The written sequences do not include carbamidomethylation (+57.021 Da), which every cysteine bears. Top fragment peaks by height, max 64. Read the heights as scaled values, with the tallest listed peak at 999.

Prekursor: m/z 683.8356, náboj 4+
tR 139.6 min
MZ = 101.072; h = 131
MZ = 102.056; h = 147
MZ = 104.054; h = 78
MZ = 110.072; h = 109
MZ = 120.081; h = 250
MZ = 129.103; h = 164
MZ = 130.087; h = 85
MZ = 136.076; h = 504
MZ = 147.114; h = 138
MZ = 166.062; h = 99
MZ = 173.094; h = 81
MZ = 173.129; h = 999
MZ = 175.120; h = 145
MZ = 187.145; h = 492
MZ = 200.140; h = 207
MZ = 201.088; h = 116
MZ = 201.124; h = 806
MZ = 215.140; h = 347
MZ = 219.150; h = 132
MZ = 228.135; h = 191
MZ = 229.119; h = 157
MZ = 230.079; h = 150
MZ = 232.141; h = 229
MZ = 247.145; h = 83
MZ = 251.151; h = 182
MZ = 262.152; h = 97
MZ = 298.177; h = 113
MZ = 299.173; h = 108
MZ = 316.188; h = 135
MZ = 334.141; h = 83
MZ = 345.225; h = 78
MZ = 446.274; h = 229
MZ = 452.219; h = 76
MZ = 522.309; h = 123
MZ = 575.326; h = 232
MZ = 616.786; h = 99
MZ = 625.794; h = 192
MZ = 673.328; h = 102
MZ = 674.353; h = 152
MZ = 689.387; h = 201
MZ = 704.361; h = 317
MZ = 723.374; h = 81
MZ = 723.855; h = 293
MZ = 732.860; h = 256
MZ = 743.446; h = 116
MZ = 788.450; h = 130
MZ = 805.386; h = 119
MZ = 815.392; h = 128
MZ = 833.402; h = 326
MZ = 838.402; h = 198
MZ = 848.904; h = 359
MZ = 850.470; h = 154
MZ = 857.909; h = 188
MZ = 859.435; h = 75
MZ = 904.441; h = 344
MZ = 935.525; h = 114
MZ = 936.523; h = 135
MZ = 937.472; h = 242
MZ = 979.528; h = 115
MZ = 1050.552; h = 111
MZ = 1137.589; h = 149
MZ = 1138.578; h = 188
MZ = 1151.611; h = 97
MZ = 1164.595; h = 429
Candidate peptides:
1. IHATDRDPQDTLTYSLAEEETLGR as its M+1 isotope (prob. 0.90)
Chemical formula: C115H183N33O44
Theoretical neutral mass: 2730.3097 Da
Matched intensity: 37%
Cleavages seen: 11 of 23
From protein: Protocadherin Fat 2 (FAT2, Q9NYQ8)
Organism: Homo sapiens
Measured neutral mass: 2731.313 Da (M+1 peak)
Residues whose order the peaks leave open: I1-H2, A3-T11, L12-T13, Y14-S15
Matched peaks:
imm Q 101.072
imm E 102.056
imm H 110.072
imm Y 136.076
y1 175.120
y2 232.141
b2 251.151
int. TLT-H2O 298.177
int. TLT 316.188
y3 345.225
y4 446.274
b11-H2O++ 616.786
b11++ 625.794
b12-H2O++ 673.328
y6 704.361
b13-H2O++ 723.855
b13++ 732.860
b14-H2O++ 805.386
y7-H2O 815.392
y7 833.402
b15-H2O++ 848.904
b15++ 857.909
y8 904.441

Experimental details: The biological material was derived from Homo sapiens. Experimental condition: material: cell line; clinical group: cervical cancer; strain: ME180C13. Cleaved with trypsin. The method of fragmentation was HCD.